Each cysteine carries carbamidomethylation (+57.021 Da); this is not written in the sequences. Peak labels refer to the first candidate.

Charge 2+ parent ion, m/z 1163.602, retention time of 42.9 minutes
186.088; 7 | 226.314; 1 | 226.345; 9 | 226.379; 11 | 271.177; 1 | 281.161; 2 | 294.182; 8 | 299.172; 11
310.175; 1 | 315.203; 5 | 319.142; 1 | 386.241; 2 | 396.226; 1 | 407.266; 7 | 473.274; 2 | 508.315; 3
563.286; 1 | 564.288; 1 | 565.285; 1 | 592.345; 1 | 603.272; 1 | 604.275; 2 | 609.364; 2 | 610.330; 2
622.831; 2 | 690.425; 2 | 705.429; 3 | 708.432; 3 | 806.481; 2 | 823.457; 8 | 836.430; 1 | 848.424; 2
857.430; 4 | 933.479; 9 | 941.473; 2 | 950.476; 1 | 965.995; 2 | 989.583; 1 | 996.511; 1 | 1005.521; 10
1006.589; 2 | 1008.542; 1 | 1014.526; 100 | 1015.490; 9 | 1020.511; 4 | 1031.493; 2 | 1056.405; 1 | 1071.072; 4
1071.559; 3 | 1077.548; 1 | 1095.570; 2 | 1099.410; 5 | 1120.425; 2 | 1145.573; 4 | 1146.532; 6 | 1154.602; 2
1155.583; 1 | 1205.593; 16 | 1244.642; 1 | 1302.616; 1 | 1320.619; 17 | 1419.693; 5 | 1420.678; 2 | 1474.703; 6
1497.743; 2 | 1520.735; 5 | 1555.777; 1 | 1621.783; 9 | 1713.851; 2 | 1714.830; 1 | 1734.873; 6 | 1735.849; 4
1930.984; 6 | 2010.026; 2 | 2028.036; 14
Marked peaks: y3 +PAK 315.20, y4 +A 386.24, y5 +S 473.27, y6 +H 610.33, y8 +PE 836.43, y9 +P 933.48, y10 +S 1020.51, y12 +GQ 1205.59, y13 +N[Deamidated] 1320.62, y14 +V 1419.69, y15 +T 1520.74, y16 +T 1621.78, y17 +L 1734.87, y19 +PV 1930.98, y19 2+ 966.00, y20 +P 2028.04, y20 2+ 1014.53, y21 2+ +L 1071.07, b2 +NA 186.09, b3 +L 299.17, b4 +P 396.23, b6 +PV 592.35, b7 +L 705.43, b8 +T 806.48, b10 +TV 1006.59, y13-H2O 1302.62, y20-H2O 2010.03, y20-H2O 2+ 1005.52, b3-H2O 281.16, a3 271.18, precursor-H2O 2+ 1154.60, int. PPV 294.18, int. LPPV 407.27, int. PPVLT 508.32, int. PPVLTT 609.36
Peptide matches:
1. NALPPVLTTVN[Deamidated]GQSPPEHSAPAK, probability 0.99
Modified residues: deamidation on N11; Chemical formula: C102H164N28O34; Backbone bonds with an ion: 16 of 22; From protein: La-related protein 1 (LARP1, Q6PKG0); Species: Homo sapiens; Residues whose order the peaks leave open: N1-A2, P5-V6, G12-Q13, P16-E17, P21-K23

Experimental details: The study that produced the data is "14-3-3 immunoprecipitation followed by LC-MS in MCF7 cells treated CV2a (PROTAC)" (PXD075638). Sample organism: Homo sapiens. Sample details: strain: MCF7; material: cells; extract: pan-14-3-3 immunoprecipitation. enzyme=trypsin. The instrument was Orbitrap Exploris 480, and the fragmentation method was HCD.